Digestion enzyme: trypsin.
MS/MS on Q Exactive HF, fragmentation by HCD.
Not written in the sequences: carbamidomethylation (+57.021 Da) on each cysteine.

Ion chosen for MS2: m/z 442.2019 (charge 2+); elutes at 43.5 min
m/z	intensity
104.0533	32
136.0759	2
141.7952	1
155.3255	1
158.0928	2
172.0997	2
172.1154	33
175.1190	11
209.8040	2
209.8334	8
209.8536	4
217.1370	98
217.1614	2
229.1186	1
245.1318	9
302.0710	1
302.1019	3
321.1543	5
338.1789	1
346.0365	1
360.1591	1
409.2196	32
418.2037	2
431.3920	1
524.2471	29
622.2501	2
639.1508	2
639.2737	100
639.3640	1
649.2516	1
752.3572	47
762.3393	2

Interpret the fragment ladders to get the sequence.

Precursor: m/z 442.2019; charge: 2+; neutral mass: 882.389 Da.

y series (read from the C-terminus; start 19.018, water plus a proton):
y1 175.1190: +156.1012 = R
y2 338.1789: +163.0599 = Y
y3 409.2196: +71.0407 = A
y4 524.2471: +115.0275 = D
y5 639.2737: +115.0266 = D
y6 752.3572: +113.0835 = L/I
MH+ exceeds the last y ion by 131.04, corresponding to M

b series, N-terminal residue first, counted from a proton (1.007):
b2 245.1318: +244.1245 = a gap (could be F + P, or L/I + M, in either order)
b3 360.1591: +115.0273 = D

The matching sequence is MLDDAYR, which has a calculated mass of 882.391 Da. The mass differences alone cannot distinguish L from I.

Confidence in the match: 99%
Annotated peaks: 639.2737: y5 | 217.1370: a2 | 752.3572: y6 | 409.2196: y3 | 104.0533: imm M | 524.2471: y4 | 175.1190: y1 | 245.1318: b2 | 321.1543: y2-NH3 | 136.0759: imm Y | 622.2501: y5-NH3 | 158.0928: y1-NH3 | 338.1789: y2 | 360.1591: b3 | 229.1186: int(LD)